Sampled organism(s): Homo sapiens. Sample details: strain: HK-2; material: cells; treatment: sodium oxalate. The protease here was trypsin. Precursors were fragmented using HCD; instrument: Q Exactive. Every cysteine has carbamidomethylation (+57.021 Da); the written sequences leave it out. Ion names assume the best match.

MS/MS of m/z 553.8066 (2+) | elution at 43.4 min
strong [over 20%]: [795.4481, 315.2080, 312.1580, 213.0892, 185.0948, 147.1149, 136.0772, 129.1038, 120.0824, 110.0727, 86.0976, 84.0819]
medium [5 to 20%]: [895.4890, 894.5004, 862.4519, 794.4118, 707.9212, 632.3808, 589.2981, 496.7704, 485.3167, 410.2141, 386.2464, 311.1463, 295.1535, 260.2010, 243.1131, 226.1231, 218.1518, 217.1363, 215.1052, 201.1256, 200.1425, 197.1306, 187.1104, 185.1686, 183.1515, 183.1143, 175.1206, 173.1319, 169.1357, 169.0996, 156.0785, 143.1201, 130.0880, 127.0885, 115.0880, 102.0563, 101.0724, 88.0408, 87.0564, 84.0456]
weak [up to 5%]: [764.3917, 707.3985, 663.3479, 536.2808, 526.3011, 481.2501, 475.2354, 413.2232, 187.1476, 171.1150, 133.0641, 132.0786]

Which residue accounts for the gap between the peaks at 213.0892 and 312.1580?
The step is 99.0688; valine (V) has residue mass 99.0684 and matches it.

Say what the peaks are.
m/z 84.0819: immonium K-NH3
m/z 88.0408: a1
m/z 120.0824: immonium F
m/z 129.1038: y1-H2O
m/z 130.0880: y1-NH3
m/z 136.0772: immonium Y
m/z 143.1201: int VA-CO
m/z 147.1149: y1
m/z 169.0996: int AP
m/z 169.1357: int PV-CO
m/z 171.1150: int VA
m/z 185.0948: a2
m/z 197.1306: int PV
m/z 200.1425: y2-H2O
m/z 201.1256: y2-NH3
m/z 213.0892: b2
m/z 218.1518: y2
m/z 312.1580: b3
m/z 315.2080: y3
m/z 386.2464: y4
m/z 410.2141: int VYF
m/z 481.2501: int YFVA
m/z 485.3167: y5
m/z 632.3808: y6
m/z 795.4481: y7
m/z 894.5004: y8

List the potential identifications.
DPVYFVAPAK (confidence 99%)

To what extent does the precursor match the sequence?
Theory gives m/z 553.7977; the error is then +16.1 ppm.

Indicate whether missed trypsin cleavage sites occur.
It has none.

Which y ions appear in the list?
y1, y2, y3, y4, y5, y6, y7 and y8.

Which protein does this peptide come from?
Laminin subunit gamma-2 (LAMC2, Q13753), residues 247 to 256.